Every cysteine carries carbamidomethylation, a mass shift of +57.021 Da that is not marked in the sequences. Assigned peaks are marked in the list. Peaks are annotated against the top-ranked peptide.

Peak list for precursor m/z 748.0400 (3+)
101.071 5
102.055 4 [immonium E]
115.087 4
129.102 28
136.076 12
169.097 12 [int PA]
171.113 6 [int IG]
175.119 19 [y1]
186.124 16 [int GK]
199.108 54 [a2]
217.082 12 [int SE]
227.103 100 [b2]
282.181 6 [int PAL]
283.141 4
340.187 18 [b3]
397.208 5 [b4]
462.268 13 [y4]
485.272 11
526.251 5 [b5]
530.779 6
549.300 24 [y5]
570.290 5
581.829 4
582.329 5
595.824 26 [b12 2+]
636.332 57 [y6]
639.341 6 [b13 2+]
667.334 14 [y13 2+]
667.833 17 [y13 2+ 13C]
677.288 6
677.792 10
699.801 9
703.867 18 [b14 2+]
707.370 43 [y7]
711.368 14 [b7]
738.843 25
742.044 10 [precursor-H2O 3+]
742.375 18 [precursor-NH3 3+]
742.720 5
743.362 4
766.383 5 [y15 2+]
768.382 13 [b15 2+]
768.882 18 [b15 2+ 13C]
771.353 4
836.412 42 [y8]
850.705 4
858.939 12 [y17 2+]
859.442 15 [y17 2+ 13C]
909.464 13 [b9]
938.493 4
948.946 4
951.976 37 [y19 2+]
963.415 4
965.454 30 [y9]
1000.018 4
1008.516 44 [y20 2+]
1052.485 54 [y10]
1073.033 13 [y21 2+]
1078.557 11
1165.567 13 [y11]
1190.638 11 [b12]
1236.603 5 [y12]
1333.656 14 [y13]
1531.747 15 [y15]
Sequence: PEIGEGKPTPALSEEASSSSIR
Certainty: strong
Molecular formula: C94H156N26O37
Monoisotopic mass: 2241.1125 Da
Precursor error: -6.4 ppm
Matched intensity: 83%
Bonds covered: 17 of 21
Order not shown by the fragments: G6-K7, P8-T9, S19-I21

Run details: Material from Homo sapiens was analysed. Experimental condition: strain: K562; material: nuclear fraction; extract: total protein; method: nanoLC-MS/MS Q Exactive Plus, data-dependent. The experiment used HCD for fragmentation.